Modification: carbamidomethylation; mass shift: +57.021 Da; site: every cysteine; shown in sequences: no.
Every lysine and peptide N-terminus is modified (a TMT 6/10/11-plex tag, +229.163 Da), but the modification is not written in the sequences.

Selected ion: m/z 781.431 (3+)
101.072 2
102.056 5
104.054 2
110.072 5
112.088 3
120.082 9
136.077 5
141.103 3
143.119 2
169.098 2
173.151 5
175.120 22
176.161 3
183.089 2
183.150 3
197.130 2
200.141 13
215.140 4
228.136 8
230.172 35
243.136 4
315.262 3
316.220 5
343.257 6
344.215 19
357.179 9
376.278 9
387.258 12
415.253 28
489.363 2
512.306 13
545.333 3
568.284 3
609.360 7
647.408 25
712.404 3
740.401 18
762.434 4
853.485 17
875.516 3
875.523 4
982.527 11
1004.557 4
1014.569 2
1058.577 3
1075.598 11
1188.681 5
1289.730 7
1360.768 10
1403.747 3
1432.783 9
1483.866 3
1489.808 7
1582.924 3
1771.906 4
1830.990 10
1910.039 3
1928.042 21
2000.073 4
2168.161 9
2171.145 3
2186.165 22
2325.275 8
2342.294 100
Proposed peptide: NAPPMLEATLAEIDKDR (almost certain)
Modified residues: only the fixed ones | Elemental formula: C96[13C]8H174N24[15N]2O32S | Theoretical neutral mass: 2341.2717 Da | Source protein: Hypothetical membrane spanning protein (H16_A2821, Q0K7X2) | Location: 105-121 | Organism: Cupriavidus necator | Precursor neutral mass: 2341.271 Da
Assigned peaks:
101.072 2 ?
102.056 5 immonium E
104.054 2 immonium M
110.072 5 ?
112.088 3 immonium R-NH3
120.082 9 ?
136.077 5 ?
141.103 3 AP-CO internal
143.119 2 ?
169.098 2 AP internal
173.151 5 ?
175.120 22 y1
176.161 3 ?
183.089 2 ?
183.150 3 ?
197.130 2 TL-H2O internal
200.141 13 ?
215.140 4 TL internal
228.136 8 ?
230.172 35 cleaved tag
243.136 4 LE internal
315.262 3 ?
316.220 5 a1
343.257 6 ?
344.215 19 b1
357.179 9 ?
376.278 9 ?
387.258 12 a2
415.253 28 b2
489.363 2 ?
512.306 13 b3
545.333 3 ?
568.284 3 PPMLE internal
609.360 7 b4
647.408 25 y3
712.404 3 a5
740.401 18 b5
762.434 4 y4
853.485 17 b6
875.516 3 y5
875.523 4 ?
982.527 11 b7
1004.557 4 y6
1014.569 2 ?
1058.577 3 y7-NH3
1075.598 11 y7
1188.681 5 y8
1289.730 7 y9
1360.768 10 y10
1403.747 3 ?
1432.783 9 ?
1483.866 3 ?
1489.808 7 y11
1582.924 3 ?
1771.906 4 ?
1830.990 10 y14
1910.039 3 y15-H2O
1928.042 21 y15
2000.073 4 ?
2168.161 9 b16
2171.145 3 ?
2186.165 22 ?
2325.275 8 ?
2342.294 100 precursor

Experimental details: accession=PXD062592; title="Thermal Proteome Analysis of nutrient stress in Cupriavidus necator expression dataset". Species sampled: Cupriavidus necator H16. Sample conditions: strain: H16; material: cells. The sample was digested using trypsin. The data come from Q Exactive. The software merged each recognised isotope cluster into one peak at charge 1.